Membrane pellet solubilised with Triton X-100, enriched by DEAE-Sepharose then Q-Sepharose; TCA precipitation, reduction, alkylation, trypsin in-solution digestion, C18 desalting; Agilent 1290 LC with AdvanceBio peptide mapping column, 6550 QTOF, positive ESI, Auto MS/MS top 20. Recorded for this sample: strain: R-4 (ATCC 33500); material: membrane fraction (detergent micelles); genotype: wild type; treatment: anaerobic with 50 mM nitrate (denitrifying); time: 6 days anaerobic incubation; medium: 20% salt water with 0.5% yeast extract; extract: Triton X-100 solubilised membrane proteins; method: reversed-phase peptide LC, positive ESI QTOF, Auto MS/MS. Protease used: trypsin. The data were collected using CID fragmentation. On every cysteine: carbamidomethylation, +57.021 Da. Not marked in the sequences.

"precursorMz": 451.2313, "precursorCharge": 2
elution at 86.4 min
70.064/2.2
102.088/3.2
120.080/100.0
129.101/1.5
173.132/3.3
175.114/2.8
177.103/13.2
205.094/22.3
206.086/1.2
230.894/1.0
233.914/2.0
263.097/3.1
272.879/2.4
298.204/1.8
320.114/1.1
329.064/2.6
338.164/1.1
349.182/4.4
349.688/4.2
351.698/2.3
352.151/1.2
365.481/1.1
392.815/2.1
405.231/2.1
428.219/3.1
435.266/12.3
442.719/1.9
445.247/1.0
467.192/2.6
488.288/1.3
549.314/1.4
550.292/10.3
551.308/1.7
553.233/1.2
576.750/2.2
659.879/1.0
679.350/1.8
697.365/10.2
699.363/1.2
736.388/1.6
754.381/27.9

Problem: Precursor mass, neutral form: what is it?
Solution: 900.448 Da, the result of (m/z minus 1.00728) times 2.

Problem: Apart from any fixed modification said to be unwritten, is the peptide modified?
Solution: No, none.

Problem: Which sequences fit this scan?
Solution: FGFDFLR - probable, 95%

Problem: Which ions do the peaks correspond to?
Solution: 120.080 (immonium F) | 175.114 (y(1)) | 177.103 (a(2)) | 205.094 (b(2)) | 349.182 (y(5)++) | 435.266 (y(3)) | 442.719 (p-NH3++) | 467.192 (b(4)) | 550.292 (y(4)) | 679.350 (y(5)-H2O) | 697.365 (y(5)) | 754.381 (y(6))

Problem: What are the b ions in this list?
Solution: b2 and b4.

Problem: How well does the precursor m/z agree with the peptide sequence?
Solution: We calculate m/z 451.2320, so the error is -1.5 ppm.